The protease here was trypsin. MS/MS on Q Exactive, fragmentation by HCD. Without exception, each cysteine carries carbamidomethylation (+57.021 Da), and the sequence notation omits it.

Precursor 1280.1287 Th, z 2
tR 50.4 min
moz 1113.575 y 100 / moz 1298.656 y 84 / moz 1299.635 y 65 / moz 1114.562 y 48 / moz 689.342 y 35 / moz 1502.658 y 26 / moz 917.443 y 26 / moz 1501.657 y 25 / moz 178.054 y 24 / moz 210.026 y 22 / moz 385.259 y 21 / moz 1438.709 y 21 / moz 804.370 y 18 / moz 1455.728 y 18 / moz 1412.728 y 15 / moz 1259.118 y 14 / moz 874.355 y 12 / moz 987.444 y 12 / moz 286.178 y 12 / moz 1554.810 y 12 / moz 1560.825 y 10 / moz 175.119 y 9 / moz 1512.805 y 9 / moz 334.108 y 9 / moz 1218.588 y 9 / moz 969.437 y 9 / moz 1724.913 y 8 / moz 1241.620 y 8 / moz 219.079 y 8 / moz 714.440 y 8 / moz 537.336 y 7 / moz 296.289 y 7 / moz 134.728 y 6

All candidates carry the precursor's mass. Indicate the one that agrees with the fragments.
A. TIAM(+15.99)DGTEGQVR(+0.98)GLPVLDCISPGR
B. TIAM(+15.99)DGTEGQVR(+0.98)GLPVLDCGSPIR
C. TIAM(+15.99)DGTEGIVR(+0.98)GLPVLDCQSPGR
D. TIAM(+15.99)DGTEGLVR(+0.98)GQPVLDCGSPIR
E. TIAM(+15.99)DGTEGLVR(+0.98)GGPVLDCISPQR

TIAM(+15.99)DGTEGLVR(+0.98)GQPVLDCGSPIR, option D.

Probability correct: 90%
Ions assigned:
175.119 y1
385.259 y3
689.342 y6
804.370 y7
917.443 y8
1113.575 y10
1241.620 y11
1298.656 y12
1455.728 y13
1554.810 y14
1724.913 y16
286.178 b3
1438.709 y13-NH3
874.355 b9-H2O
987.444 b10-H2O
219.079 AM(+15.99) internal
334.108 AM(+15.99)D internal